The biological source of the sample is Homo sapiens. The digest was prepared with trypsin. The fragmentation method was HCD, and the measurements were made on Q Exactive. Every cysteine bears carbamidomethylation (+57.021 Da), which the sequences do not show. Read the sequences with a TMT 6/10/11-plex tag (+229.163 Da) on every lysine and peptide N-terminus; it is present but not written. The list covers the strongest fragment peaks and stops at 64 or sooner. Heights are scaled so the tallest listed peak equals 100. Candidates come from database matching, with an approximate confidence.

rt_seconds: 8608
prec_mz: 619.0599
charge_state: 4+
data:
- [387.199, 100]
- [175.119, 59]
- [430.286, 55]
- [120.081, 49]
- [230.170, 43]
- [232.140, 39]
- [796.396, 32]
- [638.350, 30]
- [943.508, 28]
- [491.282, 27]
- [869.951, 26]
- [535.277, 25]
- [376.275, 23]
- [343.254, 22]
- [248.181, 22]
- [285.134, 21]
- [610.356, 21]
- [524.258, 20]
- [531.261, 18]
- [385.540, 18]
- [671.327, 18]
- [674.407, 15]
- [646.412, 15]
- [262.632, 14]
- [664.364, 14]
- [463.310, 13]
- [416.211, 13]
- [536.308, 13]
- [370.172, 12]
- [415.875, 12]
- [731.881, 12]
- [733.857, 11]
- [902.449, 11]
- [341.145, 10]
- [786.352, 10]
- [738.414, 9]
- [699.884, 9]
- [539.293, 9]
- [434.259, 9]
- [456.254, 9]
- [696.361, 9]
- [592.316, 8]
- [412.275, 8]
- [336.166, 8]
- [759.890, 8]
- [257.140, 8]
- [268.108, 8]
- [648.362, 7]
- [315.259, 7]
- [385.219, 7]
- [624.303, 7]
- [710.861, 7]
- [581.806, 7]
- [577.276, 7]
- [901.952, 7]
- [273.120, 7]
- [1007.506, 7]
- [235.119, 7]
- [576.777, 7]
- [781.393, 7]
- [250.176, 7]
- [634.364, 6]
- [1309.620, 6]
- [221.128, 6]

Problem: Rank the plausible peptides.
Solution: LSPFM[+15.9949]ADIRDAPQDFHPDR
Match confidence: 99%

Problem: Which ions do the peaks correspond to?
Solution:
175.119	y1
387.199	y3
524.258	y4
262.632	y4²⁺
671.327	y5
336.166	y5²⁺
786.352	y6
733.857	y12²⁺
343.254	b1
430.286	b2
674.407	b4
1007.506	b7
696.361	b10²⁺
731.881	b11²⁺
901.952	b14²⁺
273.120	y2-NH3
370.172	y3-NH3
412.275	b2-H2O
943.508	b7-CH4SO
315.259	a1
646.412	a4
235.119	internal HP
257.140	internal FH-CO
285.134	internal FH
341.145	internal PQD
385.219	internal DIR
456.254	internal ADIR
120.081	Imm-F
230.170	intact tag
902.449	b14²⁺ M+1

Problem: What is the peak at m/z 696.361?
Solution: Ion: b10²⁺. m/z: 696.361. Corresponds to the first 10 residues (LSPFMADIRD), charge 2+.

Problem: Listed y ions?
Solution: y1, y3, y4, y5, y6 and y12.

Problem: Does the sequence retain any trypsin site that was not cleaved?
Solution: Yes; the enzyme missed 1, after R9.

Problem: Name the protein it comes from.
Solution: Filamin-A (FLNA, P21333), residues 656 to 674.